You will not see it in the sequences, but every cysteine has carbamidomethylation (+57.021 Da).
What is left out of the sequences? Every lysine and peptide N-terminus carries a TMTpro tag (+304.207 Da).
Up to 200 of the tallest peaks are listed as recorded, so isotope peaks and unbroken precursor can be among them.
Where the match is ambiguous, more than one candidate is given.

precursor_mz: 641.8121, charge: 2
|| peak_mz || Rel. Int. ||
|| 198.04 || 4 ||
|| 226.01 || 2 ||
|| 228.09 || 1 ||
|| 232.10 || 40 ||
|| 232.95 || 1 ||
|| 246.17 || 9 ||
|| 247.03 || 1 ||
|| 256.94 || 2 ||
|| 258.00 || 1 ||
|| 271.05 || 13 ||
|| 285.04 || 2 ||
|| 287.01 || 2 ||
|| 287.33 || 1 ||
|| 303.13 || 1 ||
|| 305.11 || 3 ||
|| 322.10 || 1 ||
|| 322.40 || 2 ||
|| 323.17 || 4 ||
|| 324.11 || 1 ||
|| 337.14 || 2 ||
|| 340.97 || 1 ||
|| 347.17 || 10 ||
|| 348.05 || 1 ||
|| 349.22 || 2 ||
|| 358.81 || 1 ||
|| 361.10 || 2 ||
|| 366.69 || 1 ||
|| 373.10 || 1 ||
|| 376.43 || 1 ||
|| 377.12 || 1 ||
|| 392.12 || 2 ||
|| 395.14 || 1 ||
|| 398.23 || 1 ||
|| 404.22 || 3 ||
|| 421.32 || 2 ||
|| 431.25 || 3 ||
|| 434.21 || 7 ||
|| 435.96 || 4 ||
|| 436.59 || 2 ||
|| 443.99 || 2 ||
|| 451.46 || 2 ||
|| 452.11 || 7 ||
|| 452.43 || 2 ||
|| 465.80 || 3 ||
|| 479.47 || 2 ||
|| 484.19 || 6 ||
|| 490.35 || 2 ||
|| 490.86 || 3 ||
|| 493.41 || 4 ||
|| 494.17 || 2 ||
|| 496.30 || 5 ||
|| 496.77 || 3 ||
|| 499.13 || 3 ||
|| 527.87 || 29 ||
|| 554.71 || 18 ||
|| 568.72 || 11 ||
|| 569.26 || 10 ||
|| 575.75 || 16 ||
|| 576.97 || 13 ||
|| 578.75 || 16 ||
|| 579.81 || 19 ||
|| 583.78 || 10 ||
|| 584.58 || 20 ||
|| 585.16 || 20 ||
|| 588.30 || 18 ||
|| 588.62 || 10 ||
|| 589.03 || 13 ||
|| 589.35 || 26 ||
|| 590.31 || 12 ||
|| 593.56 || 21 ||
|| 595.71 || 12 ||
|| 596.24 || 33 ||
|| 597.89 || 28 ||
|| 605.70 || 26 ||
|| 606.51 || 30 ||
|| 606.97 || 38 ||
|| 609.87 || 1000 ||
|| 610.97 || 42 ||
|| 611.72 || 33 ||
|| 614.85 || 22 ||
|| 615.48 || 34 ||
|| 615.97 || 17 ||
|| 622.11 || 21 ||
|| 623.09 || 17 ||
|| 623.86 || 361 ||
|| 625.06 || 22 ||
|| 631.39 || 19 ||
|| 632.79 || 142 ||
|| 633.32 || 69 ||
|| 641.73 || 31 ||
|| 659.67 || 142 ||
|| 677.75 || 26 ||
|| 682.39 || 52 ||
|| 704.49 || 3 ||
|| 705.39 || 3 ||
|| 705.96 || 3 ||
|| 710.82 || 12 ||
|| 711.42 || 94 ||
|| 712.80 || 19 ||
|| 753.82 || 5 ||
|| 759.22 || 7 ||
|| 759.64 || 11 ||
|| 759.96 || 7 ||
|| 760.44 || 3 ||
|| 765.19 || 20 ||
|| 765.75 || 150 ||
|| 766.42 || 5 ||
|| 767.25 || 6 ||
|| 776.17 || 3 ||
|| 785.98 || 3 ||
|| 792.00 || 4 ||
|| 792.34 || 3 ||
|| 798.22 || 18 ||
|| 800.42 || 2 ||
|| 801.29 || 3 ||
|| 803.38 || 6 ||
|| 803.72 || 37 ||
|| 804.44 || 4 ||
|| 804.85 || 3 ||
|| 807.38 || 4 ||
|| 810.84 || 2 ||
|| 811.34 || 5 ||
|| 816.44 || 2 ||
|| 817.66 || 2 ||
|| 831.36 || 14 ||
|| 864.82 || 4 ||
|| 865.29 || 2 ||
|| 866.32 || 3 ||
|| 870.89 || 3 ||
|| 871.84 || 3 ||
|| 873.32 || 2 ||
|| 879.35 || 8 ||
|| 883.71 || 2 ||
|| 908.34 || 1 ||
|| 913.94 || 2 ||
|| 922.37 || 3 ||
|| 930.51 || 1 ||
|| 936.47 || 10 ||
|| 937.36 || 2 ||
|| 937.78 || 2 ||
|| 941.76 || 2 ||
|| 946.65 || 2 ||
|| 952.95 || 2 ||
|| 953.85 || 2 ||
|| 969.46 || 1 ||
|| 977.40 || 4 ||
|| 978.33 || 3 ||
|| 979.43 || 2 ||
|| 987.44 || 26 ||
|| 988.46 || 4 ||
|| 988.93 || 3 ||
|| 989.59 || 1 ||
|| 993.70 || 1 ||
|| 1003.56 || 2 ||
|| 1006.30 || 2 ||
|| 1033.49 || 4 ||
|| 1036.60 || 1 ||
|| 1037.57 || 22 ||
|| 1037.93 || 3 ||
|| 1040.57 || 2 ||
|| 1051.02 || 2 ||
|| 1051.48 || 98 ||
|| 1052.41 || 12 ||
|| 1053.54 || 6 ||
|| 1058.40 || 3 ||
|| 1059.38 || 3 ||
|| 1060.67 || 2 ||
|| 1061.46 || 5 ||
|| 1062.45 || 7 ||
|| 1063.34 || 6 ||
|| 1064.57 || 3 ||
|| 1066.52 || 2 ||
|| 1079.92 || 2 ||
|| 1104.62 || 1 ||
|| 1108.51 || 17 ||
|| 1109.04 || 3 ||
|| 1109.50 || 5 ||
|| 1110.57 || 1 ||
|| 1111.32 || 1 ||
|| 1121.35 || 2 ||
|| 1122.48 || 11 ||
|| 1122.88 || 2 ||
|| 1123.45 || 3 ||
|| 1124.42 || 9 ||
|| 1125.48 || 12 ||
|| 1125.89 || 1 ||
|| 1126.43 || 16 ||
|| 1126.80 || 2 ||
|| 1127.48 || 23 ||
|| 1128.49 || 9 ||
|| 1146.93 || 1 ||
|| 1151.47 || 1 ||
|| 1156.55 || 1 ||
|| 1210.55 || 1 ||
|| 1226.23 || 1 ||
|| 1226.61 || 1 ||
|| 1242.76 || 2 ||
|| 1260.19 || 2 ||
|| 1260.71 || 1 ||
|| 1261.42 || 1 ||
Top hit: M[+15.9949]AEFHDGR
Match confidence: good
Formula: C48[13C]7H84N14[15N]2O17S
Error: -0.0 ppm
Explained intensity: 8%
Backbone bonds with an ion: 1 of 7
From protein: Flagellar hook-length control protein FliK (KY5_7610, A0A291QM47)
Protein's organism: Streptomyces formicae
Residues whose order the peaks leave open: M1-D6, G7-R8
Ions assigned:
232.10 → y2+
632.79 → precursor-H2O++
1051.48 → b6+
1052.41 → b6+ M+1

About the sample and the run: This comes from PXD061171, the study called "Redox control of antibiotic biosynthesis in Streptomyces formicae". Organism of origin: Streptomyces formicae. Conditions of this sample: material: whole-cell biomass; medium: SFM agar; time: 5 days growth. Proteins were cut into peptides with trypsin. The peptide ions were fragmented by CID; the mass spectrometer was Orbitrap Eclipse. Fragment tolerance: 0.5 m/z.